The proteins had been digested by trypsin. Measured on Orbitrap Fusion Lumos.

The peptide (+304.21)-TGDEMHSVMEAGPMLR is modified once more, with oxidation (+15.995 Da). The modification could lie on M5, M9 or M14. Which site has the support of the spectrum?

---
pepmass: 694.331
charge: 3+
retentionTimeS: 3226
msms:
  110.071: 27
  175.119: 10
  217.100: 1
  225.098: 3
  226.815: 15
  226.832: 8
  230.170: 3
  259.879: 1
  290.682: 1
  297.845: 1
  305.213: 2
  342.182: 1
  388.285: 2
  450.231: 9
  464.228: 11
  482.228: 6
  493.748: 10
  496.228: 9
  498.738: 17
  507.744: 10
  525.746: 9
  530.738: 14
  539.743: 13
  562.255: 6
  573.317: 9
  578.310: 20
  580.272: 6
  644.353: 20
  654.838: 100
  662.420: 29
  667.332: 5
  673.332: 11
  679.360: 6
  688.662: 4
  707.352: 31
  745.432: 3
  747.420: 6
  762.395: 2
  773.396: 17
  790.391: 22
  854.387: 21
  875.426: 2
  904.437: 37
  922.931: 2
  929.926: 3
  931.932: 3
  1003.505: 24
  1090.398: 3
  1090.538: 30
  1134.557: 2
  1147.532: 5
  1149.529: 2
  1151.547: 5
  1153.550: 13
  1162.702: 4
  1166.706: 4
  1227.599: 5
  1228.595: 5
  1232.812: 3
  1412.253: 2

What is seen for y8 at 904.437, y9 at 1003.505 and y10 at 1090.538 fits M5 and does not fit M9. The modification must be on M5, not on M14, to fit y8 at 904.437, y9 at 1003.505 and y10 at 1090.538. Position of the modification: M5. Written out: (+304.21)-TGDEM(+15.99)HSVMEAGPMLR.

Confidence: very high, 99%
Labelled peaks: 904.437 = y8, 707.352 = b4, 1090.538 = y10, 110.071 = imm. H, 1003.505 = y9, 790.391 = b5-CH4SO, 854.387 = b5, 644.353 = y6, 578.310 = b3, 773.396 = y7, 530.738 = b7-H2O²⁺, 539.743 = b7²⁺, 175.119 = y1, 496.228 = b6²⁺, 573.317 = y5, 580.272 = b8-H2O²⁺, 679.360 = a4, 1228.595 = y11 isotope, 1227.599 = y11, 225.098 = int HS, 305.213 = tag ion, 342.182 = int PML